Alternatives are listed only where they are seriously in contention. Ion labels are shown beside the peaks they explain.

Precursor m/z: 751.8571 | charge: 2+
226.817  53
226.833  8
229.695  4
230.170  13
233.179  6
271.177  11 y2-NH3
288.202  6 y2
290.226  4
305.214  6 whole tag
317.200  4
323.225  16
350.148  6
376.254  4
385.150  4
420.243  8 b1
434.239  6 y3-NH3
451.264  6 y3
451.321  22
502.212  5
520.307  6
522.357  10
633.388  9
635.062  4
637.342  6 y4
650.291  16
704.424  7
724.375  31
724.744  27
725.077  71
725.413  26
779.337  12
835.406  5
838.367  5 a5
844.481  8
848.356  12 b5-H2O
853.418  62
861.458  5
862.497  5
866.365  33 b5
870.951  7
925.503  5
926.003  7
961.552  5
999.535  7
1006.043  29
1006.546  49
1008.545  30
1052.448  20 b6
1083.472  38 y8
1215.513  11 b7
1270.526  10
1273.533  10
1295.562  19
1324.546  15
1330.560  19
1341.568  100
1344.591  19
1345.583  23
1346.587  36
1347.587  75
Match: [TMTpro]-DSDEDWYLR
How sure: 90%
PTMs: a TMTpro tag on the N-terminus | Calculated mass: 1501.7010 Da | Bond coverage: 4 of 8 | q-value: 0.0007 | Order not shown by the fragments: S2-D5, L8-R9

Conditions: The proteins underwent trypsin digestion. The instrument used was Orbitrap Fusion Lumos.